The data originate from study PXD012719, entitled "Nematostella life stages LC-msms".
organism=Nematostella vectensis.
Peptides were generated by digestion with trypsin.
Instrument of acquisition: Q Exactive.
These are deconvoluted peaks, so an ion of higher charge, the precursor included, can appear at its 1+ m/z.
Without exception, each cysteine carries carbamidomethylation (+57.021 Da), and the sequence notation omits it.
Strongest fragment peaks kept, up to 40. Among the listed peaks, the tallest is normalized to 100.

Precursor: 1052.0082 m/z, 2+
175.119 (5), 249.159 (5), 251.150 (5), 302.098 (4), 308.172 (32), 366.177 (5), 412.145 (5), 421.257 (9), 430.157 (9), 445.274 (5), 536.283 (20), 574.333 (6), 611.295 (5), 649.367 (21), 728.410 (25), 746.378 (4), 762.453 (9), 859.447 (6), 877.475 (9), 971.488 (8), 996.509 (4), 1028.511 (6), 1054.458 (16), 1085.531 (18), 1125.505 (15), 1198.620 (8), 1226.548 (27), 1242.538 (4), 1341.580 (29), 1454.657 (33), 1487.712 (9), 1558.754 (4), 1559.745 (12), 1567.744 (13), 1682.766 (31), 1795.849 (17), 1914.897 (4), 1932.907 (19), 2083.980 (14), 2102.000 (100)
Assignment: VAHLDILDTAGQEEFSAMR (99%)
Chemical formula: C90H143N25O31S; Error: -4.0 ppm; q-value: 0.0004; Source protein: Small monomeric GTPase (NEMVEDRAFT_v1g187679, A7SAS1); Species: Nematostella vectensis; Order not shown by the fragments: V1-A2, G11-E14, F15-M18
Fragment assignments:
ion	m/z
y1	175.119
int(HL)	251.150
b3	308.172
int(HLD)	366.177
b4	421.257
b5	536.283
y5	611.295
b6	649.367
b7	762.453
b8	877.475
y9	1054.458
y10	1125.505
y11	1226.548
y12	1341.580
y13	1454.657
y14	1567.744
y15	1682.766
y16	1795.849
y17-H2O	1914.897
y17	1932.907